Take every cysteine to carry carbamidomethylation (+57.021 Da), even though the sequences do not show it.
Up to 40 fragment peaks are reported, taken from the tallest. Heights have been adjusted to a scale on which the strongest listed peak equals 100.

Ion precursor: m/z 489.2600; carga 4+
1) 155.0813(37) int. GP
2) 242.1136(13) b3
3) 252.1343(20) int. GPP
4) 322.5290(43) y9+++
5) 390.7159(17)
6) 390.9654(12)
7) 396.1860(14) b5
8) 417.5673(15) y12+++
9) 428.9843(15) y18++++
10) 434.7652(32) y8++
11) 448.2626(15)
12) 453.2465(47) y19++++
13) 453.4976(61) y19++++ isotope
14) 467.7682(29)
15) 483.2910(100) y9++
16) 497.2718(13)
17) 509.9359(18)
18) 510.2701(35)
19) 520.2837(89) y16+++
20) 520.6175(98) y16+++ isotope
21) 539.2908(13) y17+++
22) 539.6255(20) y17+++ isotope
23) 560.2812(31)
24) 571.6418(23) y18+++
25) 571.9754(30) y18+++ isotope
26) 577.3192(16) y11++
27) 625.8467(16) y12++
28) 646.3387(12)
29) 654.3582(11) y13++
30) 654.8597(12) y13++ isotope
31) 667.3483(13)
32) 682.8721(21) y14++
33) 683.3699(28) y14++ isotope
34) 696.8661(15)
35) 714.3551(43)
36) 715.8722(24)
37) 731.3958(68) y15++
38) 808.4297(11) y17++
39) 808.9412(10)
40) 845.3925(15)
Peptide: SGPPGPPGGPGMPPGGR[+28.0313]GR[+28.0313]GR 0.70; or SGPPGPPGGPGMPPGGR[+28.0313]GRGR[+28.0313] 0.05; or SGPPGPPGGPGMPPGGRGR[+28.0313]GR[+28.0313] 0.05; or something unlisted 0.20
The fragments leave the site open.
Measured neutral mass: 1953.011 Da

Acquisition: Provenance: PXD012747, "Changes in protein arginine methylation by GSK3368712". The specimen is from Homo sapiens. Proteolytic enzyme: trypsin. Note that fragmentation was by HCD.